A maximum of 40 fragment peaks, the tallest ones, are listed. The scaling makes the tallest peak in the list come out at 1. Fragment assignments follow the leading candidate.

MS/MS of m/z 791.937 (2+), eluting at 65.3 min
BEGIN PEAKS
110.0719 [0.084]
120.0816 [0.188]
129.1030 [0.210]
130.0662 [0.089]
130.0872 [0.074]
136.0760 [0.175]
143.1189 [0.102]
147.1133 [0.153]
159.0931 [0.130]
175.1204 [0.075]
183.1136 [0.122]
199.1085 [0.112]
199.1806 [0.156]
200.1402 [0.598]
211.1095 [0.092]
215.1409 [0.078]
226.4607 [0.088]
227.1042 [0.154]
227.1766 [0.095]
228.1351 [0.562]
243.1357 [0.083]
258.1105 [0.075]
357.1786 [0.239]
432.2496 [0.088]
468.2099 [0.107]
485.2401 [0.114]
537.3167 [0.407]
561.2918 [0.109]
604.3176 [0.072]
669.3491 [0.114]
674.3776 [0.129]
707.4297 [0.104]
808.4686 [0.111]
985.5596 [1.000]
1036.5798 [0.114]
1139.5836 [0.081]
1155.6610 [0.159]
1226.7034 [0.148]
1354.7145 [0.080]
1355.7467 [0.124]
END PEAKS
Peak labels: y1 +K = 147.1133; y4 +DGI = 432.2496; y5 +E = 561.2918; y6 +L = 674.3776; y9 +PTL = 985.5596; y11 +GI = 1155.6610; y12 +A = 1226.7034; y13 +E = 1355.7467; b2 +NL = 228.1351; b3 +E = 357.1786; b5 +AG = 485.2401; y1-H2O = 129.1030; y1-NH3 = 130.0872; b2-NH3 = 211.1095; b5-NH3 = 468.2099; a2 = 200.1402; internal PT = 199.1085; internal TL = 215.1409; internal LE = 243.1357; internal EAG = 258.1105; internal PTLLED = 669.3491
Best hit: NLEAGIPTLLEDGIK (very high)
Molecular formula: C70H119N17O24 | Bonds covered: 9 of 14
Probably co-isolated: LLGNFDLTGIPPAPR, 2+, precursor 790.94. Ions: y1 = 175.1204; b2 = 227.1766; y5 = 537.3167; y8 = 808.4686; y10 = 1036.5798; y13 = 1354.7145

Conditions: Digestion was done with trypsin. MS/MS fragmentation: HCD.